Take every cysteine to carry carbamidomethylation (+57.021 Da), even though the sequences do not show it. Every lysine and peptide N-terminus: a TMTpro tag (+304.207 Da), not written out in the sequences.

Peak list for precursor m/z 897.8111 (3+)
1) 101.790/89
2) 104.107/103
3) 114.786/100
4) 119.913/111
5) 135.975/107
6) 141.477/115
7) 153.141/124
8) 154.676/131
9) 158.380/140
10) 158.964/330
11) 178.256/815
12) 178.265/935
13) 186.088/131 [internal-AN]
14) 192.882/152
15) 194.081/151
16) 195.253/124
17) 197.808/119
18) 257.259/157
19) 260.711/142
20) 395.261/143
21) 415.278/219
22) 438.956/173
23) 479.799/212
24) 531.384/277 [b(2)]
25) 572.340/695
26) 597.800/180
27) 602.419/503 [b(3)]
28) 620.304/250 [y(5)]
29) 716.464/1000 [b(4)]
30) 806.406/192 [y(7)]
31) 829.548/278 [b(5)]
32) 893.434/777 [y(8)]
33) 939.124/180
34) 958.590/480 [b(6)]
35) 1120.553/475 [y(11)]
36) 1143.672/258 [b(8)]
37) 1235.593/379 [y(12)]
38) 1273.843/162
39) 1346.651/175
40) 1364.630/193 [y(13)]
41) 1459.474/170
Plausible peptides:
* ILANLEQGLAEDGGLSSVTQESR (near certain)
Formula: C107[13C]7H192N30[15N]2O42; Theoretical neutral mass: 2690.4047 Da; Share of listed intensity explained: 45%; Organism: Mus musculus

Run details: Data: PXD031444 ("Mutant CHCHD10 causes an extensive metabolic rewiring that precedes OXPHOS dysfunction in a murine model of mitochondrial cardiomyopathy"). Species: Mus musculus. Conditions of this sample: material: heart. Digestion was done with trypsin. Peptides were fragmented with HCD and the spectra were recorded on Orbitrap Fusion Lumos.